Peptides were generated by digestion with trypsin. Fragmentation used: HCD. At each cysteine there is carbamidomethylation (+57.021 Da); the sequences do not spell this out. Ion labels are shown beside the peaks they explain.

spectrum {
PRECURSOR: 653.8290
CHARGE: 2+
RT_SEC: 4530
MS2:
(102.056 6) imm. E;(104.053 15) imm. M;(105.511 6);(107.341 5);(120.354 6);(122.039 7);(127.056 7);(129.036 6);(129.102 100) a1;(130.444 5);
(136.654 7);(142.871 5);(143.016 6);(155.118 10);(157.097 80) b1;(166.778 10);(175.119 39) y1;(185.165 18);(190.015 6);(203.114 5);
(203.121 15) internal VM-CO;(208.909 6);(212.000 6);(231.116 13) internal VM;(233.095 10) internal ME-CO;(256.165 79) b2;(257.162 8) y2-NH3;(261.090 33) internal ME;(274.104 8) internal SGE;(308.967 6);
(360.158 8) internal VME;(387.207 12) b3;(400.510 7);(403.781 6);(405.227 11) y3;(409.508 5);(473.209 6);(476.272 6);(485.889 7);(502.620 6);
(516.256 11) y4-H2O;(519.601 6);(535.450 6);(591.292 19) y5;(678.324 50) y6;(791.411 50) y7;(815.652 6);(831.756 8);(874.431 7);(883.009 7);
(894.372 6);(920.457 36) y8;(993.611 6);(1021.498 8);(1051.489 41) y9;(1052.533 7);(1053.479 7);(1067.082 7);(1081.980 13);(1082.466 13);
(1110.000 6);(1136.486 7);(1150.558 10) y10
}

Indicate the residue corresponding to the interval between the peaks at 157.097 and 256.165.
The step is 99.068; valine (V) has residue mass 99.068 and matches it.

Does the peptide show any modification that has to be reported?
Yes, the peptide carries carbamylation on the N-terminus.

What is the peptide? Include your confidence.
{"(carb)-LVMELSGEMVR": 0.99}

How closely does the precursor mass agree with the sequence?
A theoretical m/z of 653.8283 puts the error at +1.0 ppm.

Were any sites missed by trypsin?
None.

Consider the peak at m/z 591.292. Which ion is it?
It is y5 at m/z 591.292: the last 5 residues (GEMVR), charge 1+.